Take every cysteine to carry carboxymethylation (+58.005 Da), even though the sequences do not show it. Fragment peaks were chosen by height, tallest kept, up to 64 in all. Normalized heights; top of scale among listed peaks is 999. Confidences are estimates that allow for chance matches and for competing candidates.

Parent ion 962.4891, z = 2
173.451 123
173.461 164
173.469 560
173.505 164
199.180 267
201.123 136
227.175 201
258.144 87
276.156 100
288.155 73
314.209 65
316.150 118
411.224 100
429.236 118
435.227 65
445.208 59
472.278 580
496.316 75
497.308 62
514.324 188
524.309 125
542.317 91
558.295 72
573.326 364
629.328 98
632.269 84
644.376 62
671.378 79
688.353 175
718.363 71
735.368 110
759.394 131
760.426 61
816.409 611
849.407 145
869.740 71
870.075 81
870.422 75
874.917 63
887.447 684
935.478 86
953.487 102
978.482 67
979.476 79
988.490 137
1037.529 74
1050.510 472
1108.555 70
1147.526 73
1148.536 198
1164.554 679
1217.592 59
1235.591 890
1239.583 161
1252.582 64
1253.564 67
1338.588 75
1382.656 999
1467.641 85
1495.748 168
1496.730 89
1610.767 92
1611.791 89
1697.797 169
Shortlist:
* LLSN(deam)LFANYAGADTPVEK (very high, 99%)
Mods: deamidation on N4 | Monoisotopic mass: 1922.9626 Da | Precursor mass error: +0.6 ppm | Explained intensity: 73% | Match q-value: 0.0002 | Order taken from the database: P15-V16, E17-K18
What each peak is:
- y13, 1382.656
- y12, 1235.591
- y9, 887.447
- y11, 1164.554
- y8, 816.409
- y4, 472.278
- y10, 1050.510
- y5, 573.326
- a2, 199.180
- b2, 227.175
- a5, 514.324
- y6, 688.353
- y16, 1697.797
- y14, 1495.748
- y16^2, 849.407
- internal LS, 201.123
- y7, 759.394
- b5-H2O, 524.309
- internal LSN(deam), 316.150
- b4, 429.236
- precursor-H2O^2, 953.487
- y2, 276.156
- b4-H2O, 411.224
- y15, 1610.767
- b5, 542.317
- y2-H2O, 258.144
- b6-H2O, 671.378
- y9-NH3, 870.422
- b9, 1037.529
- y11-NH3, 1147.526
- b10, 1108.555
- y9-H2O^2, 435.227
- b3, 314.209
- b7, 760.426
- y12-H2O, 1217.592

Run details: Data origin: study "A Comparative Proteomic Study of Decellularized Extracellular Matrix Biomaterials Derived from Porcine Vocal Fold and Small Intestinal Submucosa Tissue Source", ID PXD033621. Species: Sus scrofa. Recorded for this sample: material: vocal fold; treatment: native (not decellularized). Peptides were produced with trypsin as the protease. The instrument was Orbitrap Fusion.